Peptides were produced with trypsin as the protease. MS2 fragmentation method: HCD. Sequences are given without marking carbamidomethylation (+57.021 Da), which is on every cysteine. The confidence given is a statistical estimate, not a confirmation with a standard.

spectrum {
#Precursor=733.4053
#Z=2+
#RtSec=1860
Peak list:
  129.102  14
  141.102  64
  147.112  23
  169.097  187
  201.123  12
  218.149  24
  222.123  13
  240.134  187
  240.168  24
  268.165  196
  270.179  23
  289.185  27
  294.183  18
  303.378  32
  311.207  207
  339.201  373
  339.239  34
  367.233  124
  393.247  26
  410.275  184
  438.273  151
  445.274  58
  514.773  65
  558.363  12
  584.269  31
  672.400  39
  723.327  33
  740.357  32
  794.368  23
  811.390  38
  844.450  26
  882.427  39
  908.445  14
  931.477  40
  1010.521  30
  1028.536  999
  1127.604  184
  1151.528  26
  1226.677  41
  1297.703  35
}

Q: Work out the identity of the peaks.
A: 1028.536 = y(11); 339.201 = b(4); 311.207 = a(4); 268.165 = internal PAV; 240.134 = b(3); 169.097 = b(2); 410.275 = a(5); 1127.604 = y(12); 438.273 = b(5); 367.233 = internal PAVV; 514.773 = y(11)++; 141.102 = a(2); 445.274 = y(5); 1226.677 = y(13); 931.477 = y(10); 672.400 = y(7); 1297.703 = y(14); 584.269 = internal PSGDNI; 1010.521 = y(11)-H2O; 289.185 = y(3); 844.450 = y(9); 218.149 = y(2); 147.112 = y(1); 270.179 = internal AVV; 908.445 = b(10); 129.102 = y(1)-H2O; 222.123 = b(3)-H2O; 558.363 = y(6); 201.123 = y(2)-NH3

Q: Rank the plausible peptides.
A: APAVVPSGDNIGVAAK
Certainty: 0.99

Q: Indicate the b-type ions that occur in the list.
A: b2, b3, b4, b5 and b10.